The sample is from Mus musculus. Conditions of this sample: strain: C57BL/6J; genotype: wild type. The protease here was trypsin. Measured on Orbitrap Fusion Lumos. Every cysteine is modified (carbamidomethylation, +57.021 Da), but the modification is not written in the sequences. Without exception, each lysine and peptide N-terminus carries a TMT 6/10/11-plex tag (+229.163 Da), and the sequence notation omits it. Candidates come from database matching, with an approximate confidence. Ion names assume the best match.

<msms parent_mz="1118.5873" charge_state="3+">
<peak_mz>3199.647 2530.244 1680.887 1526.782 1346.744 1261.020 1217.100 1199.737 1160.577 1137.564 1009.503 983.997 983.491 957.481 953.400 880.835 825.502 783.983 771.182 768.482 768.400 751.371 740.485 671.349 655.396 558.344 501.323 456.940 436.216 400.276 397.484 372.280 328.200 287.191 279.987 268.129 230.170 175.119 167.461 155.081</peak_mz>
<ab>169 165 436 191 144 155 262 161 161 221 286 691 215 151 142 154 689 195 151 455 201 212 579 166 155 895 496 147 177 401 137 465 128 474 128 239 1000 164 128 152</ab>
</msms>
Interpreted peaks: {"y1+ +R": 175.119, "y7+": 671.349, "y8+ +P": 768.400, "y11+ +PSG": 1009.503, "y13+ +AG": 1137.564, "y16+ +KGE": 1680.887, "y19++ +P(+15.99)GD": 983.491, "b1+ +G": 287.191, "b2+ +L": 400.276, "b3+ +T": 501.323, "b4+ +G": 558.344, "b5+ +P": 655.396, "b6+ +I": 768.482, "b7+ +G": 825.502, "y8-NH3+": 751.371, "a2+": 372.280, "a6+": 740.485, "GP internal": 155.081, "GPP(+15.99) internal": 268.129, "PP(+15.99)GPA internal": 436.216, "intact tag": 230.170}
Likeliest peptide: GLTGPIGPP(+15.99)GPAGAP(+15.99)GDKGEAGPSGPP(+15.99)GPTGAR (0.30) / none of these (0.70)
Neutral mass: 3352.740 Da